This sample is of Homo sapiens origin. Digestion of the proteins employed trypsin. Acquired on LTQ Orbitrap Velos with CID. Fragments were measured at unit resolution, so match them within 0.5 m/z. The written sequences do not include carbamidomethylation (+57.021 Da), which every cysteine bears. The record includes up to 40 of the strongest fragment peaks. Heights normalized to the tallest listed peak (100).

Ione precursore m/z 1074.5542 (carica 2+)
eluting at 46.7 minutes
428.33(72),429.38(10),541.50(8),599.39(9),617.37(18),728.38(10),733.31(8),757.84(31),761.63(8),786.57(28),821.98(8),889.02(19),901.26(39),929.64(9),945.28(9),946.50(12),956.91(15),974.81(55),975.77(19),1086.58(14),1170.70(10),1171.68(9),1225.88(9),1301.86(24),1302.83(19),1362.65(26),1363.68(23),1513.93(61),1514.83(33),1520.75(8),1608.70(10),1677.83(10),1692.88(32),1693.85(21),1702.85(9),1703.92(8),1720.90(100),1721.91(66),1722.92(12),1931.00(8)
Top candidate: TVFGTEPDMIRDGSTIPIAK
Match probability: 99%
Elemental formula: C94H154N24O31S; Monoisotopic mass: 2147.0933 Da; Intensity explained: 78%; Bonds covered: 10 of 19; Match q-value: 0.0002; Neutral mass: 2147.094 Da; Residues whose order the peaks leave open: T1-V2, G4-T5, P7-D8, I10-D12, G13-T15, P17-I18, A19-K20
Labelled peaks: 428.33 y4; 429.38 y4 iso1; 541.50 y5; 617.37 b6-H2O; 757.84 y14 2+; 786.57 y8; 821.98 y15 2+; 901.26 y17 2+; 974.81 y18 2+; 1170.70 y11; 1171.68 y11 iso1; 1301.86 y12; 1302.83 y12 iso1; 1362.65 b12; 1363.68 b12 iso1; 1513.93 y14; 1514.83 y14 iso1; 1692.88 a16; 1702.85 b16-H2O; 1703.92 b16-H2O iso1; 1720.90 b16; 1721.91 b16 iso1; 1931.00 b18